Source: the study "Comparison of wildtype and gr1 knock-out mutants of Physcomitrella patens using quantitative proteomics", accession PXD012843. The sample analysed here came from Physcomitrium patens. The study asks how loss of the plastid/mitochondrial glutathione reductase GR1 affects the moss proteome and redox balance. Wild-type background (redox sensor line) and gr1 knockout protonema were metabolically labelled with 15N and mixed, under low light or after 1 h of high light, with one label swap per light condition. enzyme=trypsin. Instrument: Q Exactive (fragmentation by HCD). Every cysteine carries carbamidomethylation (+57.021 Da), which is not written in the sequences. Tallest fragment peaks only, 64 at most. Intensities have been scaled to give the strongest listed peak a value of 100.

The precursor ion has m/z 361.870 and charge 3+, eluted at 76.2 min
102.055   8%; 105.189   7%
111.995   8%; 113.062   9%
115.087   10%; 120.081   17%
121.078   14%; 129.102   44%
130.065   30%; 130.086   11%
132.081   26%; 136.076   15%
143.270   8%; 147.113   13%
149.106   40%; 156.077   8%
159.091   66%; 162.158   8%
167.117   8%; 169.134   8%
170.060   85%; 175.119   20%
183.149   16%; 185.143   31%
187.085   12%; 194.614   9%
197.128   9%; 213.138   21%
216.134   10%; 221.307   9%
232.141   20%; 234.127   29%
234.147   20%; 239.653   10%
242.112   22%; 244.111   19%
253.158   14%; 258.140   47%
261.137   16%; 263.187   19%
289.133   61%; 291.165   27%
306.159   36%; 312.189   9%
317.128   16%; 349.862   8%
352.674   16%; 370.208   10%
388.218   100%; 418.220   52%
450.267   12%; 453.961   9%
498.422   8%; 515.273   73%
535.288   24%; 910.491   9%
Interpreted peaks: 102.06 a1, 159.09 immonium W, 175.12 y1, 232.14 y2, 312.19 int(PLT), 418.22 y3, 450.27 b4-H2O, 515.27 y4
Likeliest peptide: EKPLTPWGR
ID confidence: 98%
Chemical formula: C50H78N14O13 | Theoretical neutral mass: 1082.5873 Da | Share of listed intensity explained: 20% | Bonds covered: 4 of 8 | Measured neutral mass: 1082.588 Da